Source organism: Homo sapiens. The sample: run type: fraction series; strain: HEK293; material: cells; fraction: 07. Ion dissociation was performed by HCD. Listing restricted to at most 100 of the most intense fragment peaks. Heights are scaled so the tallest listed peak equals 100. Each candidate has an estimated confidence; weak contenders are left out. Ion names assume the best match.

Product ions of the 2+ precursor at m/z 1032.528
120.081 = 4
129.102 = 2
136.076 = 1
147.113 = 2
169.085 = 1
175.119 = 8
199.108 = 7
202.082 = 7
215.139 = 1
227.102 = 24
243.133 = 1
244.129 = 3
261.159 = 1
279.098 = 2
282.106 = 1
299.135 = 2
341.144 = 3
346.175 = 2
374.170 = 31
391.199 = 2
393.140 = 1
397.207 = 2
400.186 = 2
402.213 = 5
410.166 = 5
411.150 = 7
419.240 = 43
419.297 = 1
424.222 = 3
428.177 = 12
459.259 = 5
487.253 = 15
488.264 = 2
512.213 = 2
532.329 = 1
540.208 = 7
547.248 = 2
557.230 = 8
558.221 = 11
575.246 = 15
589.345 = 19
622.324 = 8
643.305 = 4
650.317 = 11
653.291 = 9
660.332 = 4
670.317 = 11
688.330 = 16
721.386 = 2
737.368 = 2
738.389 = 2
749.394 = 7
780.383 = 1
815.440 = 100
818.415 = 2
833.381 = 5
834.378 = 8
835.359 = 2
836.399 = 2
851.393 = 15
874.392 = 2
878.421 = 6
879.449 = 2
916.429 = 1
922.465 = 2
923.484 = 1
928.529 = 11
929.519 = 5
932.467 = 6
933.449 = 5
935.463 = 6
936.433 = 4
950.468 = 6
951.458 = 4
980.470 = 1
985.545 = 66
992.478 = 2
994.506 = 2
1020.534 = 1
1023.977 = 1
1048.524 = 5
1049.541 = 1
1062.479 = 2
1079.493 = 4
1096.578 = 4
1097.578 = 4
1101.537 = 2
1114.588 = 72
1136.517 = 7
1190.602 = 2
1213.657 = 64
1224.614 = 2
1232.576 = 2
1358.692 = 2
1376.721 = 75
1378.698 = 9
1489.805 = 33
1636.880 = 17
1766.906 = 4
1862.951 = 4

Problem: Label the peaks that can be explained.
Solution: immonium F 120.081; immonium Y 136.076; y1 175.119; internal PE-CO 199.108; b2 202.082; internal PE 227.102; internal FL 261.159; b3-NH3 282.106; b3 299.135; internal NPE 341.144; internal PEF 374.170; internal EGLP 397.207; a4 400.186; y3-NH3 402.213; b4-H2O 410.166; b4-NH3 411.150; y3 419.240; internal FLY 424.222; b4 428.177; internal PEFL 487.253; y4 532.329; a5 547.248; b5-H2O 557.230; b5-NH3 558.221; b5 575.246; y5 589.345; internal PEFLY 650.317; a6 660.332; b6-H2O 670.317; b6 688.330; y7 815.440; b7-H2O 833.381; b7 851.393; a8 922.465; y8 928.529; b8 950.468; y9 985.545; b9-NH3 1062.479; y10-H2O 1096.578; y10-H2O iso1 1097.578; y10 1114.588; b10 1136.517; y11 1213.657; b11-NH3 1232.576; y12 1376.721; y13 1489.805; y14 1636.880

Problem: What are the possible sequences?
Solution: SNPEFLYVEGLPEGIPFR (99%)

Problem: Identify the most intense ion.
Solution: That peak, m/z 815.440, is y7: the last 7 residues (PEGIPFR), charge 1+.